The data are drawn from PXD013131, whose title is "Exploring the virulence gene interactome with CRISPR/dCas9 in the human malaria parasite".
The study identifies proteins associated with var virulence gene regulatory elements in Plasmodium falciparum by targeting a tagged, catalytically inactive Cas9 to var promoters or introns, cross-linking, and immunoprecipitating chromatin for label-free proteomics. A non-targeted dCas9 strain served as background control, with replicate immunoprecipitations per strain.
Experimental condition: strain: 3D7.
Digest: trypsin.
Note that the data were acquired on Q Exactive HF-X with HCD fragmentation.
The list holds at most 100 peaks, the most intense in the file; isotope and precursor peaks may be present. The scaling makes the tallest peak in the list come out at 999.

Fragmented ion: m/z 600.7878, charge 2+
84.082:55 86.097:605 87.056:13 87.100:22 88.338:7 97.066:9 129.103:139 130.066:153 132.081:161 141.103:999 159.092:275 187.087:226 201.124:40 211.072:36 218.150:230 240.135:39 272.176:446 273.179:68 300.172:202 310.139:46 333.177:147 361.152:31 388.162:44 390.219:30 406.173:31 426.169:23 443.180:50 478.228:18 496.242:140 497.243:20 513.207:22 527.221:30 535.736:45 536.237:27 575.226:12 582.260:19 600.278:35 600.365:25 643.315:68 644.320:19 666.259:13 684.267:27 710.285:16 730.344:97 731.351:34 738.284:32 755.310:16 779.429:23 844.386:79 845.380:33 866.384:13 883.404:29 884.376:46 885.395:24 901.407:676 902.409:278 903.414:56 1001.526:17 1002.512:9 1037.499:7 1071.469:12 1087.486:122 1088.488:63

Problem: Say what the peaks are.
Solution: immonium K-NH3 84.082; immonium L/I 86.097; immonium N 87.056; immonium L/I 13C 87.100; y1-H2O 129.103; immonium W 159.092; y2-NH3 201.124; y2 218.150; a2 272.176; a2 13C 273.179; b2 300.172; y3 333.177; int(GNSF) 406.173; int(FYD) 426.169; y4-H2O 478.228; y4 496.242; y4 13C 497.243; y9-NH3²⁺ 535.736; y9-NH3²⁺ 13C 536.237; y5 643.315; y5 13C 644.320; y6 730.344; y6 13C 731.351; y7 844.386; y8-H2O 883.404; y8-NH3 884.376; y8 901.407; y8 13C 902.409; y8 13C2 903.414; y9 1087.486; y9 13C 1088.488

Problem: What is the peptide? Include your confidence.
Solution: LWGNSFYDAK 99%